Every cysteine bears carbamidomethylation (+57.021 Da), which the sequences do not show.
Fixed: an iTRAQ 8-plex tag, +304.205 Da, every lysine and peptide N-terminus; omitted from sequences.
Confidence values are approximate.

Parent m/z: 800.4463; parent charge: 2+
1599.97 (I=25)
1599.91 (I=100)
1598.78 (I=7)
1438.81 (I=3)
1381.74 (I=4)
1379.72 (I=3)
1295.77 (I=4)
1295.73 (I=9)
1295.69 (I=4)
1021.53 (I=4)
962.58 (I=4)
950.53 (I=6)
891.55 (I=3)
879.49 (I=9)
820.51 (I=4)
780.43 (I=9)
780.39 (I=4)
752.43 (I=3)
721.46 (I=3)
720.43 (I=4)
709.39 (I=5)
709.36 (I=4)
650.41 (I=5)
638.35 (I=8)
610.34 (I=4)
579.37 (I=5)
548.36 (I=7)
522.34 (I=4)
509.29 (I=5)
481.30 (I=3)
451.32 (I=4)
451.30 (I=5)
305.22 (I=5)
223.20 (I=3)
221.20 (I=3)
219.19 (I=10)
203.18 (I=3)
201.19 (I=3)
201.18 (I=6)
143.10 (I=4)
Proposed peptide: GFEAAVAAGAK
Reliability: confident, 99%
Modifications: only the fixed ones
Elemental formula: C58[13C]14H118N18[15N]2O20
Theoretical neutral mass: 1598.9242 Da
Explained intensity: 63%
Backbone bonds with an ion: 9 of 10
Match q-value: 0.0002
Order not shown by the fragments: G1-F2
Annotation: 305.22 intact tag, 451.32 y1+, 481.30 a2+, 509.29 b2+, 522.34 y2+, 579.37 y3+, 610.34 a3+, 638.35 b3+, 650.41 y4+, 709.39 b4+, 721.46 y5+, 752.43 a5+, 780.43 b5+, 820.51 y6+, 879.49 b6+, 891.55 y7+, 950.53 b7+, 962.58 y8+, 1021.53 b8+, 1599.91 precursor+

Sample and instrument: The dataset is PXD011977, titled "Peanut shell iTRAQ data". Species of origin: Arachis hypogaea. The sample: run type: fraction series; material: shell; extract: high-pH reversed-phase peptide fraction; itraq channels: mixed treatment conditions. Proteolysis was carried out with trypsin. Source instrument: TripleTOF 5600.